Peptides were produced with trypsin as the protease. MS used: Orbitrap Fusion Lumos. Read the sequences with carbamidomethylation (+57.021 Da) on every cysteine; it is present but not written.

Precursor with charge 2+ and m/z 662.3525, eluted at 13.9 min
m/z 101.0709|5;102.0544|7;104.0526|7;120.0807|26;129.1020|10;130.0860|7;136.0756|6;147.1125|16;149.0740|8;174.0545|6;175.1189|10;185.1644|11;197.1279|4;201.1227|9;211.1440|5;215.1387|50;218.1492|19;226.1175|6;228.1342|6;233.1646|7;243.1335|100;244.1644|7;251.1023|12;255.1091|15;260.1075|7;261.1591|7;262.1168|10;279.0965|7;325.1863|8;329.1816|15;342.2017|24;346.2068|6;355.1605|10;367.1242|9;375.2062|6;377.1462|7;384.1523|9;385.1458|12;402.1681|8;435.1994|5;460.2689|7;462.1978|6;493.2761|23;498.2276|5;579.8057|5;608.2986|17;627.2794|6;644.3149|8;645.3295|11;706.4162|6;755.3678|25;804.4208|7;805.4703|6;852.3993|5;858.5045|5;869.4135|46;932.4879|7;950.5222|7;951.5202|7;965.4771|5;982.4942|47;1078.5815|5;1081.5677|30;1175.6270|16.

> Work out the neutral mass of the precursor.
Subtract 1.00728 from the m/z and multiply the result by 2: 1322.690 Da.

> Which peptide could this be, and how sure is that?
LEVLNFDFQAK (very high, 99%)

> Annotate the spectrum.
147.1125,y1
218.1492,y2
346.2068,y3
493.2761,y4
608.2986,y5
755.3678,y6
869.4135,y7
982.4942,y8
1081.5677,y9
243.1335,b2
342.2017,b3
129.1020,y1-H2O
130.0860,y1-NH3
201.1227,y2-NH3
329.1816,y3-NH3
965.4771,y8-NH3
215.1387,a2
228.1342,int. LN
262.1168,int. NF
377.1462,int. NFD
462.1978,int. DFQA
101.0709,imm(Q)
102.0544,imm(E)
120.0807,imm(F)

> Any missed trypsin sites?
No missed cleavages.

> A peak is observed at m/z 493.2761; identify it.
Identity of m/z 493.2761: y4 - the last 4 residues (FQAK), charge 1+.

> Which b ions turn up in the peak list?
b2 and b3.

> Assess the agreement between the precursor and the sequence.
Calculation gives m/z 662.3508, hence an error of +2.6 ppm.